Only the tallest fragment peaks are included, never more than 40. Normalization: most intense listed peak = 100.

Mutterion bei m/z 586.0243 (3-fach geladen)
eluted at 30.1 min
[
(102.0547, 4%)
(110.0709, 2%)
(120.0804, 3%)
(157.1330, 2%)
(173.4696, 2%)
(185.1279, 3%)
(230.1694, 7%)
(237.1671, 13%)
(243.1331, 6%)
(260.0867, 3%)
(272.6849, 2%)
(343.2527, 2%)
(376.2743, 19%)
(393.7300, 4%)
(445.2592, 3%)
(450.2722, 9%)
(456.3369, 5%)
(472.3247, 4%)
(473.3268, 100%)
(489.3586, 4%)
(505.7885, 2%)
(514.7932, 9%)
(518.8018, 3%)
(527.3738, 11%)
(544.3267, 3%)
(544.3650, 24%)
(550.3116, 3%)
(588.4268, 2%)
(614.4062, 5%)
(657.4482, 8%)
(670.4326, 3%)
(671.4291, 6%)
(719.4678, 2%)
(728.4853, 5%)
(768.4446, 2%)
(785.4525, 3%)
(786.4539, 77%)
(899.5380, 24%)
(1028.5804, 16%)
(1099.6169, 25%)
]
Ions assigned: 376.27 = y1 +K[TMT6plex], 473.33 = y2 +P, 237.17 = y2 2+, 544.37 = y3 +A, 272.68 = y3 2+, 657.45 = y4 +L, 728.49 = y5 +A, 343.25 = b1 +[TMT6plex]-L, 456.34 = b2 +L, 527.37 = b3 +A, 614.41 = b4 +S, 671.43 = b5 +G, 786.45 = b6 +D, 899.54 = b7 +L, 1028.58 = b8 +E, 1099.62 = b9 +A, 768.44 = b6-H2O, 157.13 = internal LA-CO, 185.13 = internal LA, 243.13 = internal LE, 260.09 = internal SGD, 102.05 = imm. E, 230.17 = intact tag
Suggested sequence: [TMT6plex]-LLASGDLEALAPK[TMT6plex]
Certainty: near certain, 99%
Also possible: -
Elemental formula: C74[13C]8H140N16[15N]2O23; Precursor error: -2.1 ppm; Backbone bonds with an ion: 12 of 12; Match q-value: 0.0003; Protein: Large ribosomal subunit protein mL54 (CTHT_0060210, G0SEZ2); Location: 166-178; Organism: Chaetomium thermophilum; Neutral mass: 1755.051 Da

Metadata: This sample is of Thermochaetoides thermophila origin. Cleaved with trypsin. Instrument used: Q Exactive Plus. Fragmentation used: HCD.